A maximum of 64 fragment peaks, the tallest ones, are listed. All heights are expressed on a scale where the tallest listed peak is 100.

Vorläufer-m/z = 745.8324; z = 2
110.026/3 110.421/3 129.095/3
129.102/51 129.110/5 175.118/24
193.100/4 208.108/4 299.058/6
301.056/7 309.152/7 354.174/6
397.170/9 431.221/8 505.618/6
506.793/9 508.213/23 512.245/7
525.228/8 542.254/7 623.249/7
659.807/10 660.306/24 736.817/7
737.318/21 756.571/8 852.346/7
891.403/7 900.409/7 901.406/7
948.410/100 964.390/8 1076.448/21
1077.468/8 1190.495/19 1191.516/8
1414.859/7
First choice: (+43.01)-EKNQPEVDMSDR
Confidence: high
PTMs: carbamylation on the N-terminus
Theoretical neutral mass: 1489.6467 Da
Matched intensity: 50%
Cleavages seen: 7 of 11
Neutral mass: 1489.650 Da
Fragment annotation:
m/z 948.410: y8
m/z 175.118: y1
m/z 508.213: y4
m/z 1076.448: y9
m/z 737.318: prec-NH3++
m/z 1190.495: y10
m/z 659.807: y11++
m/z 525.228: b4-H2O
m/z 623.249: y5
m/z 736.817: prec-H2O++

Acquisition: The origin of the sample is Homo sapiens. The enzyme used for digestion was trypsin. Fragmentation used: HCD.